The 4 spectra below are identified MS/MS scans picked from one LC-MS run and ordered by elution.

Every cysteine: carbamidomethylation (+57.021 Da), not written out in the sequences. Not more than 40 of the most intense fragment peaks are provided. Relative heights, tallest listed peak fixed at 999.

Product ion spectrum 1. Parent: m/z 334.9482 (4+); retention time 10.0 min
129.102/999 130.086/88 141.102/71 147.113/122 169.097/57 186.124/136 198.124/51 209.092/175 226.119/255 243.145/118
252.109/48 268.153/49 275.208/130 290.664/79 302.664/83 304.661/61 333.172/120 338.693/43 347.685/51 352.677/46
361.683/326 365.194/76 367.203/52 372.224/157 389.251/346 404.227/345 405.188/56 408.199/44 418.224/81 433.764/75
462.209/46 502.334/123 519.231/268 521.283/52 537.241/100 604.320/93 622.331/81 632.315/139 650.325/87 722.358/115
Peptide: GKEGVHGGLINKK (very high, 99%)
Chemical formula: C58H101N19O17 | Calculated mass: 1335.7623 Da | Precursor error: +1.1 ppm | Source protein: Profilin-1 (PFN1, P07737)
Ions assigned: 147.113 (y1 +K), 275.208 (y2 +K), 389.251 (y3 +N), 502.334 (y4 +I), 433.764 (y8++), 186.124 (b2 +GK), 304.661 (b6++), 333.172 (b7++ +G), 722.358 (b8 +G), 361.683 (b8++), 418.224 (b9++ +L), 129.102 (y1-H2O), 130.086 (y1-NH3), 372.224 (y3-NH3), 169.097 (b2-NH3), 352.677 (b8-H2O++), 252.109 (int. HGG), 365.194 (int. HGGL)

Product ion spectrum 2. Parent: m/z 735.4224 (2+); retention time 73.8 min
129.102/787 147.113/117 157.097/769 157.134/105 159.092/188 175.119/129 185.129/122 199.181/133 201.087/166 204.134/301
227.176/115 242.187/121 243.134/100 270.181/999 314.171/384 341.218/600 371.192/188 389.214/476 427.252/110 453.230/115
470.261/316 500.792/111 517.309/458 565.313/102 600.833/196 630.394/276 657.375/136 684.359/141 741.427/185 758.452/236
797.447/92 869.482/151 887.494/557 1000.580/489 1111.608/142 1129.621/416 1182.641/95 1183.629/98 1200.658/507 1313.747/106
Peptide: (carb)-LLAELEQLKGQGK (very high, 99%)
Chemical formula: C64H112N18O21 | Calculated mass: 1468.8249 Da | Precursor error: +3.6 ppm | Source protein: Vimentin (VIM, P08670)
Ions assigned: 147.113 (y1 +K), 204.134 (y2 +G), 389.214 (y4 +GQ), 517.309 (y5 +K), 630.394 (y6 +L), 758.452 (y7 +Q), 887.494 (y8 +E), 1000.580 (y9 +L), 500.792 (y9++), 1129.621 (y10 +E), 565.313 (y10++), 1200.658 (y11 +A), 600.833 (y11++), 1313.747 (y12 +L), 657.375 (y12++), 157.097 (b1 +(carb)-L), 270.181 (b2 +L), 341.218 (b3 +A), 470.261 (b4 +E), 741.427 (y7-NH3), 869.482 (y8-H2O), 1111.608 (y10-H2O), 1182.641 (y11-H2O), 1183.629 (y11-NH3), 129.102 (a1), 242.187 (a2), 157.134 (int. LA-CO), 185.129 (int. LA), 201.087 (int. AE), 243.134 (int. EL), 314.171 (int. LAE), 371.192 (int. LEQ), 427.252 (int. LAEL)

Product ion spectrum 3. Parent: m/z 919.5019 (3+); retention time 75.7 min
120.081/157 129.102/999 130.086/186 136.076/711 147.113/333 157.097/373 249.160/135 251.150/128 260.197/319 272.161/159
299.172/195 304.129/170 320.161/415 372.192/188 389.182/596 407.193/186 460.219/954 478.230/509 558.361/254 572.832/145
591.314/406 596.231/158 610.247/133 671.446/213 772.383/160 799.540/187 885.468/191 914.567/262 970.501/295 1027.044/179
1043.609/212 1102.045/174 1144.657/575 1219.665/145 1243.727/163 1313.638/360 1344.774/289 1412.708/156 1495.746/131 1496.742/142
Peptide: (carb)-IYSALILHDDEVTVTEDKINALIK (very high, 99%)
Chemical formula: C123H202N30O41 | Calculated mass: 2755.4644 Da | Precursor error: +7.1 ppm | Source protein: Large ribosomal subunit protein P1 (RPLP1, P05386)
Ions assigned: 147.113 (y1 +K), 260.197 (y2 +I), 558.361 (y5 +NAL), 671.446 (y6 +I), 799.540 (y7 +K), 914.567 (y8 +D), 1043.609 (y9 +E), 1144.657 (y10 +T), 572.832 (y10++), 1243.727 (y11 +V), 1344.774 (y12 +T), 970.501 (y17++), 1027.044 (y18++ +L), 157.097 (b1 +(carb)-I), 320.161 (b2 +Y), 407.193 (b3 +S), 478.230 (b4 +A), 591.314 (b5 +L), 1313.638 (b11), 1412.708 (b12 +V), 130.086 (y1-NH3), 389.182 (b3-H2O), 460.219 (b4-H2O), 1495.746 (b13-H2O), 129.102 (a1), 251.150 (int. LH), 272.161 (int. SAL), 299.172 (int. INA), 136.076 (immonium Y), 1496.742 (b13-H2O isotope)

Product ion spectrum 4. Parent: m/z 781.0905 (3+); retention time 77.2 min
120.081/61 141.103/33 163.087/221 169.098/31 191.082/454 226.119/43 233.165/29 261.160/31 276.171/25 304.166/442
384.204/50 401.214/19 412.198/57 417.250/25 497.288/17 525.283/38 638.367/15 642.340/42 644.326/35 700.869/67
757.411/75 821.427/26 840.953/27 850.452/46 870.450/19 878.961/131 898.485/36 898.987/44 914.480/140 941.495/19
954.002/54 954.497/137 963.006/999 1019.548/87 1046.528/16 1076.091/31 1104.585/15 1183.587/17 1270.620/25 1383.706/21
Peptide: (carb)-FLLPAGWILSHLETYRRPE (very high, 99%)
Chemical formula: C110H165N29O28 | Calculated mass: 2340.2379 Da | Precursor error: +5.0 ppm | Source protein: Cytochrome c oxidase subunit 8A, mitochondrial (COX8A, P10176)
Ions assigned: 401.214 (y3 +RPE), 821.427 (y6 +TYR), 644.326 (y10++), 700.869 (y11++ +L), 757.411 (y12++ +I), 850.452 (y13++ +W), 878.961 (y14++ +G), 914.480 (y15++ +A), 963.006 (y16++ +P), 642.340 (y16+++), 1019.548 (y17++ +L), 1076.091 (y18++ +L), 191.082 (b1 +(carb)-F), 304.166 (b2 +L), 417.250 (b3 +L), 1046.528 (y8-NH3), 1183.587 (y9-NH3), 1270.620 (y10-NH3), 1383.706 (y11-NH3), 870.450 (y14-NH3++), 954.002 (y16-H2O++), 954.497 (y16-NH3++), 163.087 (a1), 276.171 (a2), 141.103 (int. PA-CO), 169.098 (int. PA), 226.119 (int. PAG), 412.198 (int. PAGW), 525.283 (int. PAGWI), 638.367 (int. PAGWIL), 120.081 (immonium F)

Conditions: The sample was taken from Homo sapiens. Fragmented by HCD.